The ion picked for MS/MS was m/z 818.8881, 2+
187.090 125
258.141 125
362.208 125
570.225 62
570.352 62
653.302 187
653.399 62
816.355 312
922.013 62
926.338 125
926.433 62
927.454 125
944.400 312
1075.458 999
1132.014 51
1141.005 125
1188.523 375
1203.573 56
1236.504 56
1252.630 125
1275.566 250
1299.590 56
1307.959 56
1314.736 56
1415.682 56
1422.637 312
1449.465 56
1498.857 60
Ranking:
* TLFSLMQYSDEFR (99%)
Molecular formula: C74H109N17O23S
Monoisotopic mass: 1635.7603 Da
Explained intensity: 65%
Backbone bonds with an ion: 7 of 12
Precursor neutral mass: 1635.762 Da
Ion assignments: y5+ at 653.302; y6+ at 816.355; y7+ at 944.400; y8+ at 1075.458; y9+ at 1188.523; y10+ at 1275.566; y11+ at 1422.637; b3+ at 362.208

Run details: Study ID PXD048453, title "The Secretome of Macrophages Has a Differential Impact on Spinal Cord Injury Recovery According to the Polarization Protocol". The sample material stems from Mus musculus. Recorded for this sample: strain: C57BL/6; material: secretome (conditioned medium) of spleen-derived macrophages; medium: RPMI with 1% penicillin-streptomycin (serum-free, 12 h conditioning). Proteolytic enzyme: trypsin. Instrument of acquisition: TripleTOF 6600.